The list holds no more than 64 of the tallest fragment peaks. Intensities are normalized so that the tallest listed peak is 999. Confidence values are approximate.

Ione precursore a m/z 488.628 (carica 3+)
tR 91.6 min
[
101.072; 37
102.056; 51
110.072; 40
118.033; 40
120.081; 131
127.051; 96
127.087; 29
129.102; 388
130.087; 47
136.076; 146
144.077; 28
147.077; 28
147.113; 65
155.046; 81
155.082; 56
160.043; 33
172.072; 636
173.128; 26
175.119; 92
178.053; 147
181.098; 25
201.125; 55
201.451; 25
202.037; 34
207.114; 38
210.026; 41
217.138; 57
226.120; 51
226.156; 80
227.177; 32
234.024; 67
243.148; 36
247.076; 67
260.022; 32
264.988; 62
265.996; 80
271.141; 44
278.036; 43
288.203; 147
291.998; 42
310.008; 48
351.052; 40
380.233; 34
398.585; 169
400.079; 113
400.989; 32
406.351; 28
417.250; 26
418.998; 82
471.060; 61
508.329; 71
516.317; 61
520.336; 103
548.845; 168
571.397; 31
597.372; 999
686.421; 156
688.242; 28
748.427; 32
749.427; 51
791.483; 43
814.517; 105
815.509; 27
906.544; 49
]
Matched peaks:
m/z 102.056: E immonium
m/z 127.087: internal-PG-28
m/z 144.077: a2
m/z 155.046: b2-17
m/z 155.082: internal-PG
m/z 172.072: b2
m/z 175.119: y1
m/z 226.156: internal-PK
m/z 243.148: a3
m/z 271.141: b3
m/z 288.203: y2
m/z 380.233: internal-PGPK
m/z 398.585: y11(3+)
m/z 417.250: y3
m/z 508.329: internal-PGPKK
m/z 516.317: y4
m/z 520.336: y9(2+)
m/z 548.845: y10(2+)
m/z 597.372: y11(2+)
m/z 686.421: y6
m/z 814.517: y7
First choice: GNVPGPKKGLVEIR
Match probability: 99%
Elemental formula: C65H114N20O18 | Share of listed intensity explained: 55% | Backbone bonds with an ion: 10 of 13 | Protein: Large ribosomal subunit protein uL3 (rplC, P60448) | Organism: Staphylococcus aureus | Precursor neutral mass: 1462.862 Da | Residues whose order the peaks leave open: G1-N2, P6-K7, G9-L10

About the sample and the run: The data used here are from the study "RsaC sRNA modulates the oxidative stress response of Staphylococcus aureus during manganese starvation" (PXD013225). Sample species: Staphylococcus aureus. The sample: material: cytoplasmic proteins; method: label-free nanoLC-MS/MS. Peptides were generated by digestion with trypsin.